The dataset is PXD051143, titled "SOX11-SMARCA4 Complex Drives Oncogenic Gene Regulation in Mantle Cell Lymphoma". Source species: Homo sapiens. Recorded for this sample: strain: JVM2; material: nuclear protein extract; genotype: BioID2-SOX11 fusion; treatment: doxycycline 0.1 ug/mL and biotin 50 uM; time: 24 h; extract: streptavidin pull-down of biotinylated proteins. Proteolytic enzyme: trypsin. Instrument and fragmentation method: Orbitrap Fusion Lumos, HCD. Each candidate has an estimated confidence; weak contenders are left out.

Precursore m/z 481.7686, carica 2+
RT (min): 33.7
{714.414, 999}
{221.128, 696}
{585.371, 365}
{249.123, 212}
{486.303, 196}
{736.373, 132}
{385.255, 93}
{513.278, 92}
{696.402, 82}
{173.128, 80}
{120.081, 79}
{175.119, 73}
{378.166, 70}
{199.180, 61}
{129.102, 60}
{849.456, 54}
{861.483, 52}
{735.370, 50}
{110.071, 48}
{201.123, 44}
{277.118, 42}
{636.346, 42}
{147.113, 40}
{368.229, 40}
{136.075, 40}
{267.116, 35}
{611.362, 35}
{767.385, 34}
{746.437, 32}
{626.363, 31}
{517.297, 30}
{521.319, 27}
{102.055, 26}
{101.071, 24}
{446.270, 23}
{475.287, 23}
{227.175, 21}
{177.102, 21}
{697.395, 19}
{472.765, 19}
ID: TFEVTPIR (0.99)
Theoretical neutral mass: 961.5233 Da | Cleavages seen: 6 of 7 | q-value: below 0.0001 | Precursor neutral mass: 961.523 Da
Matched peaks:
y6	714.414
a2	221.128
y5	585.371
b2	249.123
y4	486.303
y3	385.255
y6-18	696.402
VT-28 internal	173.128
imm F	120.081
y1	175.119
b3	378.166
y7	861.483
VT internal	201.123
FE internal	277.118
y3-17	368.229
imm E	102.055
parent-18(2+)	472.765